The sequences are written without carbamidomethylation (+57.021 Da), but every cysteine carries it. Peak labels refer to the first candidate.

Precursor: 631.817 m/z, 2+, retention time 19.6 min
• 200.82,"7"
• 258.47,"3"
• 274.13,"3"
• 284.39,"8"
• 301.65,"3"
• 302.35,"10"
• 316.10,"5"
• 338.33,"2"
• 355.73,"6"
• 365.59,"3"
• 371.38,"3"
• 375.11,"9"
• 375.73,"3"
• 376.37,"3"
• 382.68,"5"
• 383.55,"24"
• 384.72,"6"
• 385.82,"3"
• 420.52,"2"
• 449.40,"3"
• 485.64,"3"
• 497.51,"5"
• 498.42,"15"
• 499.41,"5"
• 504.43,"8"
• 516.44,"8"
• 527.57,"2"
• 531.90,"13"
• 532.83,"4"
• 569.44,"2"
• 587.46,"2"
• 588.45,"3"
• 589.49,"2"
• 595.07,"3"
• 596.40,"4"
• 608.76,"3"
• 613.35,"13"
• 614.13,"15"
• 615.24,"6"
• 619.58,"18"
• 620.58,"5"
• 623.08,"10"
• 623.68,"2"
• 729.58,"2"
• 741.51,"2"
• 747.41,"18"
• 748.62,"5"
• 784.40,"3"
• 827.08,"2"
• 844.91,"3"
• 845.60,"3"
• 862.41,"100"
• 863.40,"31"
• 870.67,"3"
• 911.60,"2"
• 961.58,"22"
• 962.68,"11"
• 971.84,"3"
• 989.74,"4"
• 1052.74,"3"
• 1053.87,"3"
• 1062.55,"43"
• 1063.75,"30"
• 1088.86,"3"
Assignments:
375.11	y3
504.43	y4
619.58	y5
747.41	y6
862.41	y7
961.58	y8
1062.55	y9
531.90	y9++
302.35	b3
516.44	b5
284.39	b3-H2O
383.55	b4-H2O
498.42	b5-H2O
741.51	b7-H2O
623.08	parent-H2O++
384.72	b4-H2O 13C
499.41	b5-H2O 13C
620.58	y5 13C
863.40	y7 13C
962.68	y8 13C
Leading candidate: SITVDQDETVR
Confidence: 0.99
Modified residues: none
Calculated monoisotopic mass: 1261.6150 Da
Matched intensity: 66%
Bond coverage: 7 of 10
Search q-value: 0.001
Precursor neutral mass: 1261.619 Da
Order not fixed by the main ion series: S1-I2, T9-R11

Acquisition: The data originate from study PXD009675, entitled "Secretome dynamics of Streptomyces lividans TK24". The analysed material came from Streptomyces lividans TK24. Sample details: strain: TK24; material: culture supernatant (secretome); medium: minimal medium; time: late-log exponential phase; method: in-solution digestion. Proteins were cut into peptides with trypsin. How were the ions fragmented? By CID. Fragment masses are of low resolution, good to about 0.5 m/z.